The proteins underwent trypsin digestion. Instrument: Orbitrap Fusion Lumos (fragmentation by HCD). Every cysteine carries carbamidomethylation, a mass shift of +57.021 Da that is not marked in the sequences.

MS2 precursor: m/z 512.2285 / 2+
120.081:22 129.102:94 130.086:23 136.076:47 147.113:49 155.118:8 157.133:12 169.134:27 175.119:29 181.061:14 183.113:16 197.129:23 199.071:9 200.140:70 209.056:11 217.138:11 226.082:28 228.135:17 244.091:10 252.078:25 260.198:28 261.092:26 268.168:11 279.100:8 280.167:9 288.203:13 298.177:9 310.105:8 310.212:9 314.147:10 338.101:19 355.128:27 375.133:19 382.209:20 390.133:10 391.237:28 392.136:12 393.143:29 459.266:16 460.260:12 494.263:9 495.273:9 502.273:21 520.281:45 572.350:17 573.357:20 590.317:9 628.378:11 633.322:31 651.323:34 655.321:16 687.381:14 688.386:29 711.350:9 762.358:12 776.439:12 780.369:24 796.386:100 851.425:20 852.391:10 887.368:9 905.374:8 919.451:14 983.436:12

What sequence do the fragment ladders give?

The precursor, m/z 512.2285 with charge state 2+, has neutral mass 1022.442 Da.

Starting from water plus a proton (19.018), the y series reads from the C-terminus:
y1 147.113: +128.095 = K
y2 260.198: +113.085 = L/I
y3 391.237: +131.039 = M
y4 520.281: +129.044 = E
y5 651.323: +131.042 = M
y6 780.369: +129.046 = E
Spacing between the final y ion and MH+: 243.08 = a gap that could be D + Q, or E + N

That gives (243.08 Da)EMEMLK; these steps do not settle the rest. Mass does not tell L from I, so L stands for either.

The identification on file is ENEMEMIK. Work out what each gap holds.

Gap 243.08 -> EN (243.086)
Peptide mass: 1022.441 Da (calculated).

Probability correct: 99%
Fragment matches: 147.113 = y1, 260.198 = y2, 391.237 = y3, 520.281 = y4, 651.323 = y5, 780.369 = y6, 244.091 = b2, 129.102 = y1-H2O, 130.086 = y1-NH3, 502.273 = y4-H2O, 633.322 = y5-H2O, 762.358 = y6-H2O, 226.082 = b2-H2O, 355.128 = b3-H2O, 375.133 = internal-NEM, 390.133 = internal-EME